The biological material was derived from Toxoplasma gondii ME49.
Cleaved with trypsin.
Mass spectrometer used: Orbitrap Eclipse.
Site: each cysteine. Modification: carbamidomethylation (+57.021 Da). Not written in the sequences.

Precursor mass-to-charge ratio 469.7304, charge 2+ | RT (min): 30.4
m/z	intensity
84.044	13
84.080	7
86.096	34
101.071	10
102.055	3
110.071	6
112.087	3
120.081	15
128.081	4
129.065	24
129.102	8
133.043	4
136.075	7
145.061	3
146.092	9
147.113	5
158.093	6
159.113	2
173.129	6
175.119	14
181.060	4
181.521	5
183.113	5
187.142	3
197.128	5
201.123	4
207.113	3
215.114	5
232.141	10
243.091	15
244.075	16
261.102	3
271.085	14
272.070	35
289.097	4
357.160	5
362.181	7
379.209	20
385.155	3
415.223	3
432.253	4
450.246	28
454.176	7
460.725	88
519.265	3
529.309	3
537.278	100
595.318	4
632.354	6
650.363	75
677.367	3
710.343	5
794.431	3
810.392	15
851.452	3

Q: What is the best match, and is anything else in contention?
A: QCLSAFGR
ID confidence: very strong
Other candidates: none

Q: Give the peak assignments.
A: 537.278 (y5) | 460.725 (p-H2O^2) | 650.363 (y6) | 272.070 (b2-NH3) | 86.096 (Imm-L/I) | 450.246 (y4) | 379.209 (y3) | 810.392 (y7) | 120.081 (Imm-F) | 175.119 (y1) | 271.085 (b2-H2O) | 84.044 (Imm-Q-NH3) | 101.071 (a1) | 232.141 (y2) | 362.181 (y3-NH3) | 632.354 (y6-H2O) | 173.129 (int. LS-CO) | 158.093 (y1-NH3) | 215.114 (y2-NH3) | 183.113 (int. LS-H2O) | 289.097 (b2) | 201.123 (int. LS) | 133.043 (Imm-C(cam)) | 385.155 (b3-NH3) | 519.265 (y5-H2O) | 261.102 (a2) | 112.087 (Imm-R-NH3)

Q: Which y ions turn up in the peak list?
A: y1, y2, y3, y4, y5, y6 and y7.

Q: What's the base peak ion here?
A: The ion at m/z 537.278 is y5, corresponding to the last 5 residues (SAFGR), charge 1+.

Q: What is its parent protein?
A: Glycosyl transferase (TGME49_318730, A0A125YMZ8), residues 589 to 596.